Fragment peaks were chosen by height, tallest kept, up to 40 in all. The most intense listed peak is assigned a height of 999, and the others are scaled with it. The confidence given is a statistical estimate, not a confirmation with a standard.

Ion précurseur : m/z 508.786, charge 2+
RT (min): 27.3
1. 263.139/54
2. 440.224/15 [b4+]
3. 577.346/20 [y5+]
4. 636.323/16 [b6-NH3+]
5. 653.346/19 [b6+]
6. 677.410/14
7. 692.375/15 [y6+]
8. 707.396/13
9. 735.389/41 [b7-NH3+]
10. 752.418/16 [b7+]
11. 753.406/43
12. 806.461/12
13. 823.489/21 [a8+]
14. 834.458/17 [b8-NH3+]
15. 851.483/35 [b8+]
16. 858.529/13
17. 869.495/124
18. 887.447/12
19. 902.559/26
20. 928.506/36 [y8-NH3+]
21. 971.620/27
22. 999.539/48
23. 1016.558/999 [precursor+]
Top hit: APRDGRVVF
Match confidence: probable
Molecular formula: C45H73N15O12
Monoisotopic mass: 1015.5563 Da
Bond coverage: 5 of 8
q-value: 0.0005
Protein: Signal-induced proliferation-associated protein 1 (SIPA1, Q96FS4)
Location: 622-630
Protein's organism: Homo sapiens
Order not fixed by the main ion series: A1-R3, G5-R6

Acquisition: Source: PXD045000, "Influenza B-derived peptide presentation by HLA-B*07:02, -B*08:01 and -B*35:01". Biological source: Homo sapiens. Conditions of this sample: strain: C1R.B*07:02; material: B-lymphoblastoid cells; genotype: transfected with HLA-B*07:02; treatment: uninfected; extract: HLA class I peptides immunopurified with W6/32 antibody; fraction: pool 5. The peptides under study were measured in the absence of a protease digestion step. The peptides were measured on Q Exactive.